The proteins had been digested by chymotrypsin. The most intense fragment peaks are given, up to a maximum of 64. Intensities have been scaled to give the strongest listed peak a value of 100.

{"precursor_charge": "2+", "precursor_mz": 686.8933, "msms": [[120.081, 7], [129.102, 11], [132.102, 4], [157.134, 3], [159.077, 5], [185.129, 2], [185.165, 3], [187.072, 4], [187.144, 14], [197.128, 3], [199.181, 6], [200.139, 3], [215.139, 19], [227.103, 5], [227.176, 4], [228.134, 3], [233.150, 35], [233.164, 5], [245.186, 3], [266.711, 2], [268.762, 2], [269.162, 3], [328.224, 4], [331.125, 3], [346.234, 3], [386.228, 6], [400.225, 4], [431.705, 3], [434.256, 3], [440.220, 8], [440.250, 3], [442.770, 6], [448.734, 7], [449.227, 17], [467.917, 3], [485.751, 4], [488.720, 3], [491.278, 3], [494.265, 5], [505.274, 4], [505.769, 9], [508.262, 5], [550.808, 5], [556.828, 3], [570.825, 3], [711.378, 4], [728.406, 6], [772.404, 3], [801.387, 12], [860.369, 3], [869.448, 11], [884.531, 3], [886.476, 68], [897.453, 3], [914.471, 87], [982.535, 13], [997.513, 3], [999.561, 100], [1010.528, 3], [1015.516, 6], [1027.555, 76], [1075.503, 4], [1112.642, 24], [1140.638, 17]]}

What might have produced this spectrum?
DAKRTDNLIITL
How sure: 0.99

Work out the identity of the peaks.
999.561 a(9) | 914.471 b(8) | 1027.555 b(9) | 886.476 a(8) | 233.150 y(2) | 1112.642 a(10) | 215.139 y(2)-H2O | 449.227 b(8)-NH3++ | 1140.638 b(10) | 801.387 b(7) | 505.769 b(9)-NH3++ | 448.734 b(8)-H2O++ | 199.181 int(LI-CO) | 159.077 a(2) | 328.224 y(3)-H2O | 187.072 b(2) | 227.176 int(LI) | 505.274 b(9)-H2O++ | 132.102 y(1) | 1010.528 b(9)-NH3 | 346.234 y(3) | 200.139 int(AK) | 228.134 int(NL) | 331.125 int(TDN) | 570.825 b(10)++

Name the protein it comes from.
Probable very-long-chain enoyl-CoA reductase art-1 (art-1, Q9N5Y2), residues 9 to 20.

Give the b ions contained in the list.
b2, b7, b8, b9 and b10.

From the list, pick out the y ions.
y1, y2 and y3.